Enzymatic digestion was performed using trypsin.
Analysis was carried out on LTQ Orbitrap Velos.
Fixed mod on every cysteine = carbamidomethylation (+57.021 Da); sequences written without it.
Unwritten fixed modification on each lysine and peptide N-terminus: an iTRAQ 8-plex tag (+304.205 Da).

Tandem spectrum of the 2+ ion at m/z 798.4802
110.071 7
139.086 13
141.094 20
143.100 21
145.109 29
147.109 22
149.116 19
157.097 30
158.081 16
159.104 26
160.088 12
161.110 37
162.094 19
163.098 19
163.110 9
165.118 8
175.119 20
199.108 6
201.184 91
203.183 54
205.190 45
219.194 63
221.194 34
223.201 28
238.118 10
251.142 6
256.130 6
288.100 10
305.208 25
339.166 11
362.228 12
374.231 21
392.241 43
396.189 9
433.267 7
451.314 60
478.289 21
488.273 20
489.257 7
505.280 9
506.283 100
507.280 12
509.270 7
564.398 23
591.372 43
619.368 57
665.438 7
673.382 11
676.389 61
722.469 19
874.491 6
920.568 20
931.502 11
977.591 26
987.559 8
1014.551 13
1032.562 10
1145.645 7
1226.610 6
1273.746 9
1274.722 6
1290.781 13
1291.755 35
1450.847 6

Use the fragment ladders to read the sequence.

Taking the precursor at m/z 798.4802 with its charge of 2+, we get a neutral mass of 1594.946 Da.

y ladder from the C-terminus, baseline water + proton = 19.018:
y1 451.314: +432.296 = K(+304.21)
y2 564.398: +113.084 = L/I
y3 665.438: +101.040 = T
y4 722.469: +57.031 = G
y6 920.568: +198.099 = a gap that fits P + T (order open)
y7 977.591: +57.023 = G
Step from the final y ion to the whole peptide (MH+): 618.36 = a gap that fits Q + W, after taking off the terminal +304.21 (order open)

Take a proton (1.007) as the start and read the b series from the N-terminus:
b1 392.241: +391.234 = S with the terminal +304.21
b2 506.283: +114.042 = N
b3 619.368: +113.085 = L/I
b4 676.389: +57.021 = G
b6 874.491: +198.102 = a gap that fits P + T (order open)
b7 931.502: +57.011 = G
b8 1032.562: +101.060 = T
b9 1145.645: +113.083 = L/I
Going from the last b ion to the whole peptide (MH+ minus water): 432.30 = K(+304.21)

From these steps alone: SNLG(198.102 Da)GTLK. Read L as L or I.

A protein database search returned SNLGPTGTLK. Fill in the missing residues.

- PT: calculated 198.100, observed 198.102
The whole peptide comes to 1594.950 Da, against 1594.946 measured.

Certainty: 99%
Assigned peaks:
451.314,y1
564.398,y2
665.438,y3
722.469,y4
920.568,y6
977.591,y7
392.241,b1
506.283,b2
619.368,b3
676.389,b4
874.491,b6
931.502,b7
1032.562,b8
1145.645,b9
488.273,b2-H2O
489.257,b2-NH3
1014.551,b8-H2O
478.289,a2
591.372,a3
238.118,internal-GPT-H2O
256.130,internal-GPT
305.208,intact tag